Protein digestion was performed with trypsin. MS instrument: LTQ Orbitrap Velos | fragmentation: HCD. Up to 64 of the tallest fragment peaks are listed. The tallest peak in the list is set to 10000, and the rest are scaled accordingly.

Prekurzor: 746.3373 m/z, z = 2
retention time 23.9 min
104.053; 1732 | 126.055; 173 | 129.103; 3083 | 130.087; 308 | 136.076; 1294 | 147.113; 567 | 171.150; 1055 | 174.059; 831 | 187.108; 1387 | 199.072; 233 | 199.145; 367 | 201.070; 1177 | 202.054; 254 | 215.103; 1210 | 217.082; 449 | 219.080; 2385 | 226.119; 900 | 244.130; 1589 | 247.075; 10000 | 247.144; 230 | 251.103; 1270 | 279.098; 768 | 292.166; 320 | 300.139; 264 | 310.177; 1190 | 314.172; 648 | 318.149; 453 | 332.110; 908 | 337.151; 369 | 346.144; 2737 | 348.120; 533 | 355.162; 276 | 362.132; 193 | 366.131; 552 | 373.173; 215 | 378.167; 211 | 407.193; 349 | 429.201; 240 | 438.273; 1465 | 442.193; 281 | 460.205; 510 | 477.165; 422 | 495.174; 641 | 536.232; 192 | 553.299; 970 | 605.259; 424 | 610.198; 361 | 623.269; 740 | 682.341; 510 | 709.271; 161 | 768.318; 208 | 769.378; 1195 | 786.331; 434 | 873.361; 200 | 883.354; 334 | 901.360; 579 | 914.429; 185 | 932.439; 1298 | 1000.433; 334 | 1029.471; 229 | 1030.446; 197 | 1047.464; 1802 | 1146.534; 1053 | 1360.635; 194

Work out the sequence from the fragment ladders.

Neutral precursor mass: 1490.660 Da, from m/z 746.3373 at charge 2+.

y series from the C-terminal end, starting value H2O + H+ (19.018):
y1 147.113: +128.095 = K
y2 310.177: +163.064 = Y
y3 438.273: +128.096 = K
y4 553.299: +115.026 = D
y5 682.341: +129.042 = E
y6 769.378: +87.037 = S
y7 932.439: +163.061 = Y
y8 1047.464: +115.025 = D
y9 1146.534: +99.070 = V
y11 1360.635: +214.101 = a gap that could be D + V
Gap from the last y ion to MH+: 131.03 = M

b series read N-terminus first; origin at a proton (1.007):
b2 247.075: +246.068 = a gap that could be D + M
b3 346.144: +99.069 = V

From b 247.075, y 1360.635 and the neutral mass: 115.04 = D

Record: peptide MDVVDYSEDKYK, matched; mass 1490.660 Da, calculated.

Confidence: 99%
Fragment annotation: 104.05 is immonium M, 129.10 is y1-H2O, 130.09 is y1-NH3, 136.08 is immonium Y, 147.11 is y1, 171.15 is VV-CO internal, 187.11 is DV-CO internal, 199.07 is SE-H2O internal, 199.15 is VV internal, 215.10 is DV internal, 217.08 is SE internal, 219.08 is a2, 244.13 is DK internal, 247.08 is b2, 251.10 is YS internal, 279.10 is DY internal, 292.17 is y2-H2O, 310.18 is y2, 314.17 is DVV internal, 318.15 is a3, 332.11 is SED internal, 346.14 is b3, 348.12 is DYS-H2O internal, 355.16 is EDK-H2O internal, 366.13 is DYS internal, 373.17 is EDK internal, 378.17 is VDY internal, 407.19 is DKY internal, 429.20 is DVVD internal, 438.27 is y3, 460.21 is SEDK internal, 495.17 is DYSE internal, 553.30 is y4, 682.34 is y5, 769.38 is y6, 914.43 is y7-H2O, 932.44 is y7, 1030.45 is y8-NH3, 1047.46 is y8, 1146.53 is y9, 1360.64 is y11